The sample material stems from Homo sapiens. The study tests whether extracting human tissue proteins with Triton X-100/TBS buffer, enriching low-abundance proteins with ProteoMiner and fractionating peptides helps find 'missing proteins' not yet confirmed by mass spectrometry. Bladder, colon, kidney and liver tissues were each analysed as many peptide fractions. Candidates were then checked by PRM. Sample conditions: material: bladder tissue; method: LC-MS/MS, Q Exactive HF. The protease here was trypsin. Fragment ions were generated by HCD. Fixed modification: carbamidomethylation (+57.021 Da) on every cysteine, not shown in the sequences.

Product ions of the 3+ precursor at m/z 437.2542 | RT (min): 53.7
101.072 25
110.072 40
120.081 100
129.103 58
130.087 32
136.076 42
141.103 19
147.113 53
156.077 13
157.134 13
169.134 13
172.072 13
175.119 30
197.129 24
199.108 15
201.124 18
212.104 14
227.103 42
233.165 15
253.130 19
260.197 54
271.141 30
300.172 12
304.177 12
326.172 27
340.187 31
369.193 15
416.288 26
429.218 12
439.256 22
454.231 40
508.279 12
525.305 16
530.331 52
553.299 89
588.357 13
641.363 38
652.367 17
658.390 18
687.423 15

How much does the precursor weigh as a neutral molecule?
Take the m/z, subtract 1.00728, multiply what remains by 3, and you get 1308.741 Da.

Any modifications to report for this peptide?
Negative.

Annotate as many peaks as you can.
y_1 147.11; y_2 260.20; y_4 416.29; y_5 530.33; y_6 658.39; b_2 197.13; b_3 326.17; b_4 439.26; b_5 553.30; b_6 652.37; y_1-H2O 129.10; y_1-NH3 130.09; y_6-NH3 641.36; a_2 169.13; a_5 525.31; int NG 172.07; int PE-CO 199.11; int PE 227.10; int NGV 271.14; int PEL 340.19; int PELN 454.23; Q immonium 101.07

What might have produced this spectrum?
VPELNVQNGVLK [99%]

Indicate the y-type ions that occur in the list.
y1, y2, y4, y5 and y6.

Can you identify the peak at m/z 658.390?
For m/z 658.390, the assignment is y_6: the last 6 residues (QNGVLK), charge 1+.